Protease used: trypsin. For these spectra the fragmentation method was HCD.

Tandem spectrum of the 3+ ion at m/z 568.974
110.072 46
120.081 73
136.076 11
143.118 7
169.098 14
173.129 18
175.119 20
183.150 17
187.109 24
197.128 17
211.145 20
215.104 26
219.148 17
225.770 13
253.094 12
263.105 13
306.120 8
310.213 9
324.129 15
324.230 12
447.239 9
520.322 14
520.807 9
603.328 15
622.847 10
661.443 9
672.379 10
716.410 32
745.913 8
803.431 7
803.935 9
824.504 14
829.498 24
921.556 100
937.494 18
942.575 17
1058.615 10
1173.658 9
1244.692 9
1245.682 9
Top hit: VDFVADHPYLFLIR
Match confidence: 99%
PTMs: none; Chemical formula: C83H121N19O20; Monoisotopic mass: 1703.9035 Da; Bonds covered: 10 of 13; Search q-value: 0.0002; Observed mass: 1703.900 Da
Peak identities: y7 at 921.556, immonium F at 120.081, immonium H at 110.072, b2 at 215.104, a2 at 187.109, y1 at 175.119, internal ADH at 324.129, y6 at 824.504, internal DF at 263.105, internal DH at 253.094, immonium Y at 136.076, y8 at 1058.615, y10 2+ at 622.847, y11 2+ at 672.379, y5 at 661.443, y9 at 1173.658, y13 2+ iso1 at 803.935, y10 at 1244.692, y12 2+ at 745.913, y13 2+ at 803.431
Apparently also in the isolation window: VPLILGVWGGK (2+), giving b2 at 197.128, b3 at 310.213, y4 at 447.239, y6 at 603.328, y7 at 716.410, y8 at 829.498, y9 at 942.575